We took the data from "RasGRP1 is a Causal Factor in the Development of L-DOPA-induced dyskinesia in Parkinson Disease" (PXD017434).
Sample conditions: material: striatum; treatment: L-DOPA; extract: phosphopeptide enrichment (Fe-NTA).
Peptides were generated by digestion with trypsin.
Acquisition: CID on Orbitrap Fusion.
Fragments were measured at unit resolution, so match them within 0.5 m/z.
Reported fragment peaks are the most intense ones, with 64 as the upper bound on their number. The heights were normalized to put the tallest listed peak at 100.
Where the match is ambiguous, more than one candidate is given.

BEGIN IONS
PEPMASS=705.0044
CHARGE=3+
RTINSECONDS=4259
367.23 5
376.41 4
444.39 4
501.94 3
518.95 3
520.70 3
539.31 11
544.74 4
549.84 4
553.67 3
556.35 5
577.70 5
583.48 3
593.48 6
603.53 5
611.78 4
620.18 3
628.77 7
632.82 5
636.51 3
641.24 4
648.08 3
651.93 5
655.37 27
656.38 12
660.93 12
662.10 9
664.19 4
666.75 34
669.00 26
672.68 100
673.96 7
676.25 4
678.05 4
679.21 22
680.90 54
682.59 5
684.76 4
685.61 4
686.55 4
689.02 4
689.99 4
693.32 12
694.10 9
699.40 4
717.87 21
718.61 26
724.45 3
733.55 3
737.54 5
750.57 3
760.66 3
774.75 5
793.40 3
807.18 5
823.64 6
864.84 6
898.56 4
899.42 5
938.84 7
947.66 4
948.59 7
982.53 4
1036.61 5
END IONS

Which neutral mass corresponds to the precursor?
The expression (m/z − 1.00728) × 3 evaluates to 2111.991 Da.

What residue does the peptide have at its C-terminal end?
N = asparagine.

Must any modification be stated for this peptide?
Yes, this peptide carries a TMT 6/10/11-plex tag on the N-terminus, phosphorylation on S5 and a TMT 6/10/11-plex tag on K8.

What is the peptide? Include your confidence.
[+229.1629]-HIEDS[+79.9663]GEK[+229.1629]PNTFSN
Confidence in the match: near certain, 99%

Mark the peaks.
y6 = 679.21; y7 = 1036.61; b4 = 724.45; b7^2+ = 539.31; b5-H3PO4 = 793.40; b8-H3PO4^2+ = 669.00; b12-H3PO4^2+ = 898.56; b8^2+ or b9-H3PO4^2+ = 717.87; precursor-H3PO4^3+ = 672.68